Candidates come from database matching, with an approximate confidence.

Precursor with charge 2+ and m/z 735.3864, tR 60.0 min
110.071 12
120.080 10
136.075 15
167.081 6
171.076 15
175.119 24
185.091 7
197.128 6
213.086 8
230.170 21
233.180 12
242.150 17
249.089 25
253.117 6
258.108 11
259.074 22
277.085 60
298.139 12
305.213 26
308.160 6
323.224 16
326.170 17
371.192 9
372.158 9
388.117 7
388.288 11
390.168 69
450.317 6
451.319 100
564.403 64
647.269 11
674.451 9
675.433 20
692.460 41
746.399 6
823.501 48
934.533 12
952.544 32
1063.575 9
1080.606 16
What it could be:
  M[+15.9949]ELQEMQLK[+304.2071]: 50%
  M[+15.9949]EIQEMQLK[+304.2071]: 50%
The I/L forms fit the peaks equally well.
Ions assigned (best match): 451.319 = y1+, 564.403 = y2+, 692.460 = y3+, 823.501 = y4+, 952.544 = y5+, 1080.606 = y6+, 277.085 = b2+, 390.168 = b3+, 647.269 = b5+, 674.451 = y3-H2O+, 675.433 = y3-NH3+, 934.533 = y5-H2O+, 1063.575 = y6-NH3+, 213.086 = b2-CH4SO+, 259.074 = b2-H2O+, 326.170 = b3-CH4SO+, 372.158 = b3-H2O+, 249.089 = a2+, 242.150 = LQ internal, 258.108 = QE internal, 371.192 = ELQ internal, 305.213 = intact tag

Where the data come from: The sample analysed here came from Homo sapiens. Digestion was done with trypsin. Recorded with HCD fragmentation (instrument: Orbitrap Exploris 480).